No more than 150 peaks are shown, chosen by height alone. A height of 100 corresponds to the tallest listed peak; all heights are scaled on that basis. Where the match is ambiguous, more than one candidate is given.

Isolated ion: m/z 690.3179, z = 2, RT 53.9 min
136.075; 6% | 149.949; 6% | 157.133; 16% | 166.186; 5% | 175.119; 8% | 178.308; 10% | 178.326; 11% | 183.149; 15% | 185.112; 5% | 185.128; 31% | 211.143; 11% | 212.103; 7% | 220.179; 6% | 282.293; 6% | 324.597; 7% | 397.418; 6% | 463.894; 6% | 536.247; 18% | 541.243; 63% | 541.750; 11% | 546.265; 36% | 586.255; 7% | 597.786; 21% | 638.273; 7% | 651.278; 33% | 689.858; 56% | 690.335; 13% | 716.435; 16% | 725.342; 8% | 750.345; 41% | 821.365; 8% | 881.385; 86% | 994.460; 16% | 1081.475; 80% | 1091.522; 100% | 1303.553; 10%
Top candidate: SSNPIMVDMETR, high, 99%
Modifications: none; Formula: C55H94N16O21S2; Precursor mass error: -0.6 ppm; Measured neutral mass: 1378.621 Da; Order not shown by the fragments: S1-N3, P4-I5, M9-T11
Assigned peaks:
175.119 y1
183.149 internal PI-CO
211.143 internal PI
212.103 internal NP
536.247 y4
546.265 y9 2+
651.278 y5
750.345 y6
881.385 y7
1091.522 y9

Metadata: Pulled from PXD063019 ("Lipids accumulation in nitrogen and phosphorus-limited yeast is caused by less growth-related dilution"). Organisms in this study: Yarrowia lipolytica and Rhodotorula toruloides. The sample: strain: IFO0880; material: cells; method: label-free data-dependent acquisition, Orbitrap Fusion Lumos. Proteins were cut into peptides with trypsin. The data were collected using HCD fragmentation.